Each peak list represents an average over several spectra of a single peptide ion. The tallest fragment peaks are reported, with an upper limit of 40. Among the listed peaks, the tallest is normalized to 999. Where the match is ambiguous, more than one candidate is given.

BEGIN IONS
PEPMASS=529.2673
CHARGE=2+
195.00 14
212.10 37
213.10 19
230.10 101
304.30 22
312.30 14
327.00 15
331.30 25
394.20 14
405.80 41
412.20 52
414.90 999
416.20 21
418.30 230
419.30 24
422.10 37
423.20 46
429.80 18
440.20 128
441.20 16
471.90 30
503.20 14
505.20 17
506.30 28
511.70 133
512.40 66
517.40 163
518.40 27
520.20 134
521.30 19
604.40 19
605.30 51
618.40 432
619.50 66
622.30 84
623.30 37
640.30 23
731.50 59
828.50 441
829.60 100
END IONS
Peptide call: DNPITVNER, 0.99
Mods: none | Molecular formula: C43H72N14O17 | Calculated monoisotopic mass: 1056.5200 Da | Cleavages seen: 7 of 8 | Order not fixed by the main ion series: E8-R9
Explained peaks: {"b2-H2O": 212.10, "b2": 230.10, "y2": 304.30, "y7-H2O^2+": 405.80, "a4": 412.20, "y7^2+": 414.90, "y3": 418.30, "y3 13C": 419.30, "b4-NH3": 423.20, "b4": 440.20, "b4 13C": 441.20, "y8^2+": 471.90, "y4": 517.40, "y4 13C": 518.40, "p-H2O^2+": 520.20, "y5": 618.40, "y5 13C": 619.50, "b6-H2O": 622.30, "b6": 640.30, "y6": 731.50, "y7": 828.50, "y7 13C": 829.60}

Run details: In terms of species, the sample is from Gallus gallus. Fragmentation type: CID. Low-resolution MS/MS; allow 0.5 m/z on fragment masses.